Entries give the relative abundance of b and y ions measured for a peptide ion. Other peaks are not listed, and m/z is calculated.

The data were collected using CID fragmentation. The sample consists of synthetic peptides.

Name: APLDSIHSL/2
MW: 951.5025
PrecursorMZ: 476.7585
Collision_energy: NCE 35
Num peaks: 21
169.097 7 b2
219.134 6 y2
235.142 1 y4^2
278.658 1 y5^2
282.181 5 b3
336.172 1 y6^2
356.193 5 y3
367.695 6 b7^2
392.714 6 y7^2
397.208 8 b4
411.211 18 b8^2
441.240 100 y8^2
469.277 3 y4
484.240 1 b5
556.309 11 y5
597.324 2 b6
671.336 26 y6
734.383 9 b7
784.420 28 y7
821.415 1 b8
881.473 2 y8

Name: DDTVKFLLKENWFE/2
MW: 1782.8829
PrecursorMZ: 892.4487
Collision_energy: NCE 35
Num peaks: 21
295.129 4 y2
332.109 6 b3
410.216 3 b7^2
431.177 7 b4
481.208 3 y3
483.240 2 y7^2
559.272 8 b5
595.251 4 y4
595.327 4 b10^2
613.316 4 y9^2
652.348 4 b11^2
677.364 13 y10^2
706.341 18 b6
724.294 9 y5
726.898 13 y11^2
745.388 50 b12^2
777.422 35 y12^2
818.922 100 b13^2
819.425 58 b7
834.935 58 y13^2
852.389 24 y6

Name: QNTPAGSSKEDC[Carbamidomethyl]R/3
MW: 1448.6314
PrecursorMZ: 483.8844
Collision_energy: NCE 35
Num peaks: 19
175.119 3 y1
225.592 2 y3^2
243.109 3 b2
335.150 19 y2
344.156 5 b3
354.161 4 y5^2
397.677 7 y6^2
436.217 7 b9^2
441.209 7 b4
450.177 10 y3
469.703 38 y8^2
553.748 100 y10^2
558.252 13 b11^2
569.268 1 b6
579.219 16 y4
604.272 21 y11^2
638.267 10 b12^2
661.294 18 y12^2
707.314 1 y5